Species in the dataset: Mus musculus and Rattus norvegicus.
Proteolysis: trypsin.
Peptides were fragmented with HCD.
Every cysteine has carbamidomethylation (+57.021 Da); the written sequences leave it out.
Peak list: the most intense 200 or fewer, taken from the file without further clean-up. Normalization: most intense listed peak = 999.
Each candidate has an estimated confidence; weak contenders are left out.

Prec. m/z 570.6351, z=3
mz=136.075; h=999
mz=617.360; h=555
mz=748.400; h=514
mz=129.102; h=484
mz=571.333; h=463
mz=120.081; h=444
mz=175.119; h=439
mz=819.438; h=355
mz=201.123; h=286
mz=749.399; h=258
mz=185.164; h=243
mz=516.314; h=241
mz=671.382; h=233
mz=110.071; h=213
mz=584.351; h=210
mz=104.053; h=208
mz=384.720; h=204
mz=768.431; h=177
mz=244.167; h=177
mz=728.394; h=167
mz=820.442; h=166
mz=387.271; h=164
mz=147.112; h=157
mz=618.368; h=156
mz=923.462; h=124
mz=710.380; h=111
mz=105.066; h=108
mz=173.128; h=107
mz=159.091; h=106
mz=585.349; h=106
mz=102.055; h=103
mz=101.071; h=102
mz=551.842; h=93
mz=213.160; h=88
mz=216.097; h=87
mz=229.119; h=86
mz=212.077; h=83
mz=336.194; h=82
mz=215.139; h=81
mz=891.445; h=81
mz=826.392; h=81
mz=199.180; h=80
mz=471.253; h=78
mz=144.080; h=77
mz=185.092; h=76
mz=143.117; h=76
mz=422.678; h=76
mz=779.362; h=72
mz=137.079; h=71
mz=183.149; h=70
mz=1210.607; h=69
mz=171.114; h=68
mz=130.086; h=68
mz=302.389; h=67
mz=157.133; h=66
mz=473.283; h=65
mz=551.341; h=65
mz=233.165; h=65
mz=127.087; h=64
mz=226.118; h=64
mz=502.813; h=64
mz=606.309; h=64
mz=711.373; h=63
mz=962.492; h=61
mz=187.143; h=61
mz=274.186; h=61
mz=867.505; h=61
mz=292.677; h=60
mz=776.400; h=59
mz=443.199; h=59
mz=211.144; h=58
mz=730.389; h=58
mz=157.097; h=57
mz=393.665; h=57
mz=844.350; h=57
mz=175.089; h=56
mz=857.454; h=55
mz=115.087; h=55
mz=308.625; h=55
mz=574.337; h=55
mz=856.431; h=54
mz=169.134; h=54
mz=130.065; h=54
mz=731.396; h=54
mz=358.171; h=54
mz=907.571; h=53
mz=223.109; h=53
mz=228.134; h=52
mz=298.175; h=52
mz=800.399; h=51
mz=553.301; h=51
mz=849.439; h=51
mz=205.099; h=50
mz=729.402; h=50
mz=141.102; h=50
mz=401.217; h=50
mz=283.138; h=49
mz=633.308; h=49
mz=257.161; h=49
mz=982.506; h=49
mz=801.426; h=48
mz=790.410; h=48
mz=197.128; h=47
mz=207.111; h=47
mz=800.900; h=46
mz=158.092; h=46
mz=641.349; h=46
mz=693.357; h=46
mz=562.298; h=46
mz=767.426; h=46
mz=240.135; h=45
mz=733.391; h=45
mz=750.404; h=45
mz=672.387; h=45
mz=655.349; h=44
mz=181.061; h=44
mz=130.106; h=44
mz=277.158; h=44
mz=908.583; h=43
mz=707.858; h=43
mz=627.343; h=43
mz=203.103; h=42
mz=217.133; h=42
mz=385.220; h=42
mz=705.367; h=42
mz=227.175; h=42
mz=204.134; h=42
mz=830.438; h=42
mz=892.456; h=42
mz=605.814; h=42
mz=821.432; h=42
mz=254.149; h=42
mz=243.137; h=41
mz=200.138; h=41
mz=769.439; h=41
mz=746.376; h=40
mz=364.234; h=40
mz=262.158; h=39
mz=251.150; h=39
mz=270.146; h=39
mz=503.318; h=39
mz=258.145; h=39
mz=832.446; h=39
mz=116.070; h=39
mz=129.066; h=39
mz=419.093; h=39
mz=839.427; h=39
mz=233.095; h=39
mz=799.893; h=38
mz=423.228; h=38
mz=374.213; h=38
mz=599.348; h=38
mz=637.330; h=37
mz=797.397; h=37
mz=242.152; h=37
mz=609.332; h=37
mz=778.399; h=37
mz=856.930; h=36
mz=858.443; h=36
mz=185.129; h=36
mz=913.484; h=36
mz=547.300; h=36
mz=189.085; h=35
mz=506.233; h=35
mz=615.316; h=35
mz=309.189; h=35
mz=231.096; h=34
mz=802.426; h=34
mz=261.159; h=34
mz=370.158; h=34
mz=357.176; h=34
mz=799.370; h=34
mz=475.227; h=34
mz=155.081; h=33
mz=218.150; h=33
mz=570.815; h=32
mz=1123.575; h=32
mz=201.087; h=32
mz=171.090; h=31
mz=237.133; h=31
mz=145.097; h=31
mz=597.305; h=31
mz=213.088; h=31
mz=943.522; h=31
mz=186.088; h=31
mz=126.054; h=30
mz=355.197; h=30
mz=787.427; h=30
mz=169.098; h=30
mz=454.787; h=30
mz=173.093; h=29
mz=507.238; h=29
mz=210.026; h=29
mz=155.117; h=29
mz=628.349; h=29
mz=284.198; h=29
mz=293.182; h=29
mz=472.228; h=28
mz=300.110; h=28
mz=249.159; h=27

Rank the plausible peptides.
NKDLIGSYAMTELVR (almost certain)

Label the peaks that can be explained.
102.055 is E immonium, 104.053 is M immonium, 136.075 is Y immonium, 137.079 is Y immonium 13C, 143.117 is internal IG-CO, 158.092 is y_1-NH3, 171.114 is internal IG, 175.119 is y_1, 185.164 is internal LV-CO, 199.180 is internal LI-CO, 201.123 is internal DL-CO, 203.103 is internal TE-CO, 205.099 is internal MT-CO, 213.088 is internal TE-H2O, 213.160 is internal LV, 215.139 is internal EL-CO, 226.118 is b_2-NH3, 227.175 is internal LI, 229.119 is internal DL, 231.096 is internal TE, 233.095 is internal MT, 240.135 is internal IGS-H2O, 243.137 is internal EL, 257.161 is y_2-NH3, 258.145 is internal IGS, 274.186 is y_2, 284.198 is internal LIG, 292.677 is b_5++, 293.182 is b_5++ 13C, 309.189 is y_5++, 358.171 is b_3, 387.271 is y_3, 401.217 is y_7-H2O++, 471.253 is b_4, 475.227 is internal MTEL, 516.314 is y_4, 599.348 is y_5-H2O, 617.360 is y_5, 618.368 is y_5 13C, 710.380 is b_7-H2O, 711.373 is b_7-NH3, 728.394 is b_7, 729.402 is b_7 13C, 730.389 is y_6-H2O, 731.396 is y_6-H2O 13C, 748.400 is y_6, 749.399 is y_6 13C, 750.404 is y_6 13C2, 801.426 is y_7-H2O, 802.426 is y_7-H2O 13C, 819.438 is y_7, 820.442 is y_7 13C, 821.432 is y_7 13C2, 891.445 is b_8, 892.456 is b_8 13C, 962.492 is b_9, 982.506 is y_8

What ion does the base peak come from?
Ion: Y immonium. m/z: 136.075. Corresponds to the immonium ion of tyrosine.

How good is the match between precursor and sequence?
With a calculated m/z of 570.6345, the error comes to +1.0 ppm.